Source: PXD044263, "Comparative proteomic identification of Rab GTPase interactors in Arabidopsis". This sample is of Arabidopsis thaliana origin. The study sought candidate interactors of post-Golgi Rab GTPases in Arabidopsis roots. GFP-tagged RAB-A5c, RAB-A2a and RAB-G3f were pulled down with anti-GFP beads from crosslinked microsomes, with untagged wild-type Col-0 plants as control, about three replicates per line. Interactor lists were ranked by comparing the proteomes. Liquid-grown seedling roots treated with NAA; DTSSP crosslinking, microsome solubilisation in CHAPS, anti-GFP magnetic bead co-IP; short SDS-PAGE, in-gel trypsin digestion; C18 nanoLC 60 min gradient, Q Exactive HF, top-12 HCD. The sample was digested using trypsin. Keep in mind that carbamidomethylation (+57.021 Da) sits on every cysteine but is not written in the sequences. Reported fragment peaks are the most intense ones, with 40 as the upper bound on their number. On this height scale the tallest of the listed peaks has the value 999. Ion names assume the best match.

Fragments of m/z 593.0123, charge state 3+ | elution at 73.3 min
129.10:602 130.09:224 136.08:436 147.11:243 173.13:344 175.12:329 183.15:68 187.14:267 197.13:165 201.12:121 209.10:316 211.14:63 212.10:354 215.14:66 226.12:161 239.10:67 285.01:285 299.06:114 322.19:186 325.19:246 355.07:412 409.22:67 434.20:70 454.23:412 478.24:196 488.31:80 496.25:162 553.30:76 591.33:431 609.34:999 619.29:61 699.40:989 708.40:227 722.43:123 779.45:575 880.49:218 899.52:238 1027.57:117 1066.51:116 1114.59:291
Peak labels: 129.10 (y1-H2O+) | 130.09 (y1-NH3+) | 147.11 (y1+) | 173.13 (int. LS-CO) | 183.15 (int. LP-CO) | 201.12 (int. LS) | 209.10 (b2+) | 211.14 (int. LP) | 212.10 (int. PN) | 322.19 (b3+) | 325.19 (int. LPN) | 409.22 (b4+) | 454.23 (int. PNLE) | 478.24 (b5-H2O+) | 488.31 (y4+) | 496.25 (b5+) | 553.30 (int. PNLEV) | 591.33 (b6-H2O+) | 609.34 (b6+) | 699.40 (y6+) | 722.43 (b7+) | 779.45 (b8+) | 899.52 (y8+)
Sequences that fit:
* AHLSSILGVSLPNLEVK, 99%
Modifications: none
Formula: C80H137N21O24
Precursor mass error: +0.3 ppm
Explained intensity: 68%
Cleavages seen: 11 of 16
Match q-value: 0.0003
Order taken from the database: A1-H2, S10-L11, P12-N13, L14-V16